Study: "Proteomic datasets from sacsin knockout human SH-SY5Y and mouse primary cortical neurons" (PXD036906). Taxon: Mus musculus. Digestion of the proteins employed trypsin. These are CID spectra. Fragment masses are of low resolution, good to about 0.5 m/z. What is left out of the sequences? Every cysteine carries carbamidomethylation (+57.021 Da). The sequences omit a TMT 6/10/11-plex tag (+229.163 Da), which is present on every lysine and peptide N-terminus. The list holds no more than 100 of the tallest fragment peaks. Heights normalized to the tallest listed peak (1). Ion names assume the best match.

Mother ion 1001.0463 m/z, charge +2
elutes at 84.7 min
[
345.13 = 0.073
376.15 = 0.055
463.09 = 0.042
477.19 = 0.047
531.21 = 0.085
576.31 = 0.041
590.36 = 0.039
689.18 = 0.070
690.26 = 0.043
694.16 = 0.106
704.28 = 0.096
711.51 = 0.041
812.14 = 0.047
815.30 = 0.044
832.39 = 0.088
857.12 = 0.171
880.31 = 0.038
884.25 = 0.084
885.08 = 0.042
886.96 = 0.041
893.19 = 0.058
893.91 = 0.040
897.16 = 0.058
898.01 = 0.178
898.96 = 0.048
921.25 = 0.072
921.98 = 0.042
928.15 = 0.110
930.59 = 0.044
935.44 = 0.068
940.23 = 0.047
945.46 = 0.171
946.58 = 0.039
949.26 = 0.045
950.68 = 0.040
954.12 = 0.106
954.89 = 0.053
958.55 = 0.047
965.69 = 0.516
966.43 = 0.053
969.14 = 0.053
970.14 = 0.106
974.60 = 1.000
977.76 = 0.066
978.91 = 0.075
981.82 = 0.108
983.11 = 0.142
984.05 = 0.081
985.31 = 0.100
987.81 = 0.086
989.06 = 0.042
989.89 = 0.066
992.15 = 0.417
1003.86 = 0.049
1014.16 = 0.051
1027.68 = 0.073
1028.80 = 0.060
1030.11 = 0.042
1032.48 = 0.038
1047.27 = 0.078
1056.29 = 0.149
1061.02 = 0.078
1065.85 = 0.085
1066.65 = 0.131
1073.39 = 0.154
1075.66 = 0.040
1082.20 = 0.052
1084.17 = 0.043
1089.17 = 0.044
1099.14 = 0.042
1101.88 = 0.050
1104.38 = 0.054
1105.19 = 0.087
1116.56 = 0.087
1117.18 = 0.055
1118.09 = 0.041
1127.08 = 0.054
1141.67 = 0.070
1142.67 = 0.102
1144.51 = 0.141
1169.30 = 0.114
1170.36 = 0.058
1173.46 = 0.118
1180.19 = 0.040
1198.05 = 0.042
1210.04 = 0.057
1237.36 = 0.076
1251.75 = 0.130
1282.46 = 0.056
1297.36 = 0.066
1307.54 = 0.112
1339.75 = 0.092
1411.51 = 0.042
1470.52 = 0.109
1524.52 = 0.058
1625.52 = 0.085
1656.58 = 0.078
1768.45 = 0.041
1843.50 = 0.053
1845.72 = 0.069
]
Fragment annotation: 345.13: b(1), 376.15: y(1), 477.19: y(2), 531.21: b(2), 590.36: y(3), 694.16: b(3), 704.28: y(4), 815.30: y(5)-NH3, 832.39: y(5), 857.12: b(4), 928.15: b(5), 945.46: y(6), 946.58: y(6) M+1, 992.15: precursor-H2O^2, 1056.29: b(6), 1073.39: y(7), 1144.51: y(8), 1169.30: b(7), 1170.36: b(7) M+1, 1297.36: b(8), 1307.54: y(9), 1411.51: b(9), 1470.52: y(10), 1524.52: b(10), 1625.52: b(11), 1656.58: y(11)
Likeliest peptide: DWYYAQLQNLTK (99%)
Formula: C88[13C]8H143N19[15N]2O25
Precursor mass error: +0.4 ppm
Matched intensity: 30%
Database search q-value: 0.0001
Organism: Mus musculus
Measured neutral mass: 2000.078 Da
Order not fixed by the main ion series: none